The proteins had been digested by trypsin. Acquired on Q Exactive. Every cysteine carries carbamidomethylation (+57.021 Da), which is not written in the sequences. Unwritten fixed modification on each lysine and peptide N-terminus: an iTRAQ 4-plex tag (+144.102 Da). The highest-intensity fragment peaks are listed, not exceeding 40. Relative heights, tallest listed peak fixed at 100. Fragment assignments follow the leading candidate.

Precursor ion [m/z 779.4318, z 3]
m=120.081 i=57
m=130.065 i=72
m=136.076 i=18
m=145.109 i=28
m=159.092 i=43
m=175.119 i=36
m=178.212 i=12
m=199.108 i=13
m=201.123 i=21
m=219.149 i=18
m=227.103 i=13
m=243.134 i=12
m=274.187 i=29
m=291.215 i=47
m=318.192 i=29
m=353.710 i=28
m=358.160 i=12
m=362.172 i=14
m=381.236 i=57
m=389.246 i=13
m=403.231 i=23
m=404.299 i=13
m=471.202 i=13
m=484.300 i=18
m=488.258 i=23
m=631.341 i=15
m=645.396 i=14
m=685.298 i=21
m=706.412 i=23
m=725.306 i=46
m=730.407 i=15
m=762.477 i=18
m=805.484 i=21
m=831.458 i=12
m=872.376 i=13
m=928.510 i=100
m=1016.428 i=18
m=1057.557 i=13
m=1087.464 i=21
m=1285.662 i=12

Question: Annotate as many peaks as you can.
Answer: 175.119 y(1) +R, 274.187 y(2) +V, 403.231 y(3) +E, 631.341 y(5) +ID, 730.407 y(6) +V, 831.458 y(7) +T, 928.510 y(8) +P, 1057.557 y(9) +E, 1285.662 y(11) +DL, 381.236 b(2) +HV, 318.192 b(4)++ +PR[Deamidated], 706.412 b(5) +A, 353.710 b(5)++, 805.484 b(6) +V, 199.108 int PT, 201.123 int TV, 227.103 int EP, 243.134 int LE, 358.160 int DLE, 362.172 int FVD, 120.081 imm F, 145.109 intact tag

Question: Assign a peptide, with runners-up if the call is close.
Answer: HVPR[Deamidated]AVFVDLEPTVIDEVR (highly likely)

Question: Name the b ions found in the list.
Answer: b2, b4, b5 and b6.